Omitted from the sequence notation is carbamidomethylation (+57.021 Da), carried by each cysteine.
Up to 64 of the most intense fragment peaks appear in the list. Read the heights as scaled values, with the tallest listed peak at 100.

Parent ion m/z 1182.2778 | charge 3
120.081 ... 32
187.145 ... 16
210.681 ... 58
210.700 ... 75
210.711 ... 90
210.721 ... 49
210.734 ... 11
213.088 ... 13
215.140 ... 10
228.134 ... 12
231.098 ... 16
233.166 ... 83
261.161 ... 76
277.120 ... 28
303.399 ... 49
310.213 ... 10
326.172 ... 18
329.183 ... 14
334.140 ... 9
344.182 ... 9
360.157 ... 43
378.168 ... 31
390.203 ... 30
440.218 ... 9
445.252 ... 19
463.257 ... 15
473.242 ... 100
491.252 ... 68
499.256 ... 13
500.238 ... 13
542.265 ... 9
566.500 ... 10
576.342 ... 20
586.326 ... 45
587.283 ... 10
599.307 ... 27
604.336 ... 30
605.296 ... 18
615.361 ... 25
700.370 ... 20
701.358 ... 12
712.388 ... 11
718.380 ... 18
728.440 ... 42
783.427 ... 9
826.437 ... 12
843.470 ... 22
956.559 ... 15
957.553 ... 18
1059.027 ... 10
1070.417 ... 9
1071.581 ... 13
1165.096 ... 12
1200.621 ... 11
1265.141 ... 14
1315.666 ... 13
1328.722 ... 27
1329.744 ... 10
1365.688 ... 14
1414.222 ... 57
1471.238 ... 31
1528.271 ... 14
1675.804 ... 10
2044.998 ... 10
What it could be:
1) IFETINPTTAEVIAEIQCADKEDIDIAVQAAR	good
Molecular formula: C153H250N40O54S
Calculated mass: 3543.7767 Da
Error: +9.8 ppm
Matched intensity: 67%
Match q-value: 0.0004
Observed mass: 3543.812 Da
Order not fixed by the main ion series: I1-F2, T8-A14, E15-D20, A27-V28, Q29-R32
Interpreted peaks: 120.08 [immonium F]; 187.15 [internal TI-28]; 213.09 [internal ET-18]; 215.14 [internal TI]; 228.13 [internal IN]; 231.10 [internal ET]; 233.17 [a2]; 261.16 [b2]; 277.12 [internal FE]; 326.17 [internal ETI-18]; 329.18 [internal TIN]; 344.18 [internal ETI]; 360.16 [internal FET-18]; 378.17 [internal FET]; 390.20 [b3]; 445.25 [y4]; 463.26 [a4]; 473.24 [b4-18]; 491.25 [b4]; 500.24 [internal PTTAE]; 576.34 [a5]; 586.33 [b5-18]; 599.31 [internal PTTAEV]; 604.34 [b5]; 615.36 [y6]; 700.37 [b6-18]; 701.36 [b6-17]; 718.38 [b6]; 728.44 [y7]; 826.44 [y8-17]; 843.47 [y8]; 956.56 [y9]; 1071.58 [y10]; 1200.62 [y11]; 1328.72 [y12]; 1365.69 [y25^2+]; 1414.22 [y26^2+]; 1471.24 [y27^2+]; 2045.00 [y18]

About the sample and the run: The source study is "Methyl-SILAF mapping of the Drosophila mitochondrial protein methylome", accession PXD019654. Taxon: Drosophila melanogaster. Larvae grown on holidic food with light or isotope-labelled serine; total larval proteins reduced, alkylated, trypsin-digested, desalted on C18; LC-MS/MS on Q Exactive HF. The peptides come from proteins digested with trypsin. Fragment ions were generated by HCD.